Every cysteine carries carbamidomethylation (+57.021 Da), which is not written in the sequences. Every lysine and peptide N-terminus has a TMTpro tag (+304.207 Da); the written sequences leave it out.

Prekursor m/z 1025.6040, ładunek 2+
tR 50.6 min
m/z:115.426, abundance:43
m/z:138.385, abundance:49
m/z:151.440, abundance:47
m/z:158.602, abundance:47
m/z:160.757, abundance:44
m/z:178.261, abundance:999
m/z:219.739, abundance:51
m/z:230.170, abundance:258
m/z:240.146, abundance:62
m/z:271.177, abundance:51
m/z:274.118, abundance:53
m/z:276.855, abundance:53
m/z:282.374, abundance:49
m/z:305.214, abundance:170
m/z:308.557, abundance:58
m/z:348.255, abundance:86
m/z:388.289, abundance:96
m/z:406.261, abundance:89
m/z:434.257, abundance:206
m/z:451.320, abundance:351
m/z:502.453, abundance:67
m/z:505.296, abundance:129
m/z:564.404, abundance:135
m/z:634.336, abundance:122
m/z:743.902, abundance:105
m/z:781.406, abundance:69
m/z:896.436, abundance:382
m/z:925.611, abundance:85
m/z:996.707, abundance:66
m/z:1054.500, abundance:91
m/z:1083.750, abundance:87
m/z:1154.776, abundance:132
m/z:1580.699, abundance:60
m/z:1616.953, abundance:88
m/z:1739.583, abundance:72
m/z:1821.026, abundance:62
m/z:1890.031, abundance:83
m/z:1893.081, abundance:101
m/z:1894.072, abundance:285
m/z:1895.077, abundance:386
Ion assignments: 451.320 = y1 +K; 564.404 = y2 +I; 996.707 = y3 +K; 1154.776 = y5 +AS; 1616.953 = y9; 434.257 = b1 +E; 505.296 = b2 +A; 634.336 = b3 +E; 781.406 = b4 +F; 896.436 = b5 +D; 1054.500 = b7 +AS; 743.902 = b8(2+) +K; 406.261 = a1; 305.214 = tag ion
Candidate peptides: {"EAEFDASKIK": "very high"}
Mods: only the fixed ones
Intensity explained: 39%
Backbone bonds with an ion: 8 of 9
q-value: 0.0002
From protein: Myosin light chain 3 (Myl3, P09542)
Protein positions: 43-52
Species: Mus musculus
Observed mass: 2049.193 Da
Order not fixed by the main ion series: A6-S7

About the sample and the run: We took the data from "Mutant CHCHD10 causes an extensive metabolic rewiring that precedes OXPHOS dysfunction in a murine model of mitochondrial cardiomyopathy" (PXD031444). The sample was obtained from Mus musculus. Conditions of this sample: material: heart. The protease used was trypsin. Fragment spectra were generated by HCD and measured on Orbitrap Fusion Lumos.